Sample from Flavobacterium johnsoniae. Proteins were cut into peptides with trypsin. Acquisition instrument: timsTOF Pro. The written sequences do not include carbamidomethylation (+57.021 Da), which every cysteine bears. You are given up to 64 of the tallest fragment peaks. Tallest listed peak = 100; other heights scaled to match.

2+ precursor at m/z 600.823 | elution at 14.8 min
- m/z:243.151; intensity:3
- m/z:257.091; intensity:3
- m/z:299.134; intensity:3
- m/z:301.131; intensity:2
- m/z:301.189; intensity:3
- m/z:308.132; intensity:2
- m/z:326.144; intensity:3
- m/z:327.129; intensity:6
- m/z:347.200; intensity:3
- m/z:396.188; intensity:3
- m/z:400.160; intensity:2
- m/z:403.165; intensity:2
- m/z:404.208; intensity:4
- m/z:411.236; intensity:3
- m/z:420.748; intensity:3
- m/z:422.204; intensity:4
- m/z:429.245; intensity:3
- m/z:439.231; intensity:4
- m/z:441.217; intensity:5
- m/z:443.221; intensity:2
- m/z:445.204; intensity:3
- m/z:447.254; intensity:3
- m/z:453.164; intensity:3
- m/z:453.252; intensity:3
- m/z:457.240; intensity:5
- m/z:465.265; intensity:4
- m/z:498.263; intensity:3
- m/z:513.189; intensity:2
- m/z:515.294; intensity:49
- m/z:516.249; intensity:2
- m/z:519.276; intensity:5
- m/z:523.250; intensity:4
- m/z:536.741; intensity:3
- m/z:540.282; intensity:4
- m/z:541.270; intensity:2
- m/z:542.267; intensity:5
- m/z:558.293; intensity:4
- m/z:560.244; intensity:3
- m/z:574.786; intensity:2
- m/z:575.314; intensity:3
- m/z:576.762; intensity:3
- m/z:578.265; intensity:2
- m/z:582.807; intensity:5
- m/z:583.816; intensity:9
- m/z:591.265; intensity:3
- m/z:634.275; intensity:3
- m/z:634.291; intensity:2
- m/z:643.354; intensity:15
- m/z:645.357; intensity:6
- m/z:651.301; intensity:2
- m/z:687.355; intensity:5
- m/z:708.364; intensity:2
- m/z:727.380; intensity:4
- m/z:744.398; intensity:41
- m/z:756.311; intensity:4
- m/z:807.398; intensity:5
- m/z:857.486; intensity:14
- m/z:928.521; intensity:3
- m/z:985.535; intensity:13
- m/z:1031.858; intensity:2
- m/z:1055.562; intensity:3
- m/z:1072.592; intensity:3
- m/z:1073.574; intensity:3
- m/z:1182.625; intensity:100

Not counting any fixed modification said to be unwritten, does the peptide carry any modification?
Modifications to report: none.

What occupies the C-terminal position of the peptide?
R (arginine).

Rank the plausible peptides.
QSGALTQPAATR
Match confidence: very strong

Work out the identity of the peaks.
515.294 is y5, 744.398 is y7, 643.354 is y6, 857.486 is y8, 985.535 is y10, 327.129 is b4-NH3, 457.240 is b5, 558.293 is b6, 727.380 is y7-NH3, 439.231 is b5-H2O, 540.282 is b6-H2O, 1055.562 is y11-NH3, 347.200 is y3, 1072.592 is y11, 326.144 is b4-H2O, 498.263 is y5-NH3, 429.245 is y8++, 928.521 is y9, 541.270 is b6-NH3